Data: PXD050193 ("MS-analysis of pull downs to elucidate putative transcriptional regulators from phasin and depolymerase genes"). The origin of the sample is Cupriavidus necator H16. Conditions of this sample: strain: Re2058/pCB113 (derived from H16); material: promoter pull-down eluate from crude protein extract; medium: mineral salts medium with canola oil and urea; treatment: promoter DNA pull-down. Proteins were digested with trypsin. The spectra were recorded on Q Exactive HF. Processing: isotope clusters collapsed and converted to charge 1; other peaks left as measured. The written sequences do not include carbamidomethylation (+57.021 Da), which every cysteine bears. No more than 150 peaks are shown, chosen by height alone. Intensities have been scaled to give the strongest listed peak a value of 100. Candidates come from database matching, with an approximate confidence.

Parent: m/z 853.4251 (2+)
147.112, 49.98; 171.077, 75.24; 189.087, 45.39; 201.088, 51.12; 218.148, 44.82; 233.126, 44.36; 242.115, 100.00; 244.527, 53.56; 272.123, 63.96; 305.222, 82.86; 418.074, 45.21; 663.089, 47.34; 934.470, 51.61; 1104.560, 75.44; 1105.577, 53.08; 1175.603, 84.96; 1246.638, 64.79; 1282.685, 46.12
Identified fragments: 147.112 y1, 171.077 b2-H2O, 189.087 b2, 218.148 y2, 242.115 b3-H2O, 272.123 AEA internal, 934.470 y9, 1104.560 y11, 1175.603 y12, 1246.638 y13
First choice: TSAEAAAGLGCSVAEIAK
How sure: 90%
PTMs: only the fixed ones; Monoisotopic mass: 1704.8352 Da; Precursor mass error: +0.2 ppm; Explained intensity: 61%; Cleavages seen: 7 of 17; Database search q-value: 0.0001; From protein: Uncharacterized conserved protein containing prolyl-tRNA synthetase domain (H16_A0187, Q0KF82); Residues: 37-54; Neutral mass: 1704.836 Da; Residues the ladder does not order: T1-S2, A3-A5, G8-L9, G10-I16